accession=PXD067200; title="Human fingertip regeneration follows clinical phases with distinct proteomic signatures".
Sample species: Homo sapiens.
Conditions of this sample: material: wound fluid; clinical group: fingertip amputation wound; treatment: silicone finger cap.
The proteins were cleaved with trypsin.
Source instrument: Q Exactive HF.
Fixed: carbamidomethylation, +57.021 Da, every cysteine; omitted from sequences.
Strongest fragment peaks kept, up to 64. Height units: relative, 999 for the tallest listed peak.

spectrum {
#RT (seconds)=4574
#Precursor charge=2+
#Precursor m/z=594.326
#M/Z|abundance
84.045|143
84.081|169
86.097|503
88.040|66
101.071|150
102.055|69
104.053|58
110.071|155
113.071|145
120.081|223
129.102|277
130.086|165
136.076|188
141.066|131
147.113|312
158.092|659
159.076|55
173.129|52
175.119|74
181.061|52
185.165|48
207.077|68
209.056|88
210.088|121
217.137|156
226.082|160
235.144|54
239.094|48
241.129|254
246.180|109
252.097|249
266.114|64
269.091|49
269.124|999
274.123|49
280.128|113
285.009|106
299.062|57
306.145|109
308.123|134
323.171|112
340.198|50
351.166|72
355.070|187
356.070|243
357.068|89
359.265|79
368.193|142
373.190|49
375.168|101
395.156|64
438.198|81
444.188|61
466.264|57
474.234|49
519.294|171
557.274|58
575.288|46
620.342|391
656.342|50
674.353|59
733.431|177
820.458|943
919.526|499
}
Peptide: (+26.02)-NQVSLTCLVK (prob. 80%)
Measured neutral mass: 1186.637 Da
Labelled peaks: immonium Q-NH3 (84.045); immonium K-NH3 (84.081); immonium L/I (86.097); immonium Q (101.071); a1 (113.071); y1-H2O (129.102); y1-NH3 (130.086); b1 (141.066); y1 (147.113); a2 (241.129); y2 (246.180); b2-NH3 (252.097); b2 (269.124); internal CL (274.123); a3 (340.198); b3-NH3 (351.166); y3 (359.265); b3 (368.193); internal CLV (373.190); internal LTC (375.168); b4-NH3 (438.198); internal TCLV (474.234); y4 (519.294); y5 (620.342); y6 (733.431); y7 (820.458); y8 (919.526)